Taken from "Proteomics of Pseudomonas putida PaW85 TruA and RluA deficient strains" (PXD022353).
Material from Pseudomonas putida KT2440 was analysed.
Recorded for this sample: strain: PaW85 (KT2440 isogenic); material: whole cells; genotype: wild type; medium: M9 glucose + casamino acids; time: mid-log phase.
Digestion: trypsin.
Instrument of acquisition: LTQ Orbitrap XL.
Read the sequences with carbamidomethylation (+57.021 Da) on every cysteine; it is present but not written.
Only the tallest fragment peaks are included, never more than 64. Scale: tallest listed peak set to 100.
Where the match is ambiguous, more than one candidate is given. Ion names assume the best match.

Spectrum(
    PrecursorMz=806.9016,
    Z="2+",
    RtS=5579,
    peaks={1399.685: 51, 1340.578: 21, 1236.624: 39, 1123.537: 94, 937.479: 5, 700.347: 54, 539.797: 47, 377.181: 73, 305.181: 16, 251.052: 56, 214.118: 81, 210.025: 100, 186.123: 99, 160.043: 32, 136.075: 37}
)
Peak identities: y3 +GTK = 305.181; y8 = 937.479; y10 +GE = 1123.537; y11 +L = 1236.624; y12 +Y = 1399.685; y12^2 = 700.347; b2 +NV = 214.118; b3 +Y = 377.181; a2 = 186.123; imm(Y) = 136.075
Leading candidate: NVYLGEYTRPDGTK (90%)
PTMs: none
Chemical formula: C71H109N19O24
Monoisotopic mass: 1611.7893 Da
Bond coverage: 5 of 13
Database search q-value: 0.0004
Order not fixed by the main ion series: N1-V2, G5-E6, Y7-D11, G12-K14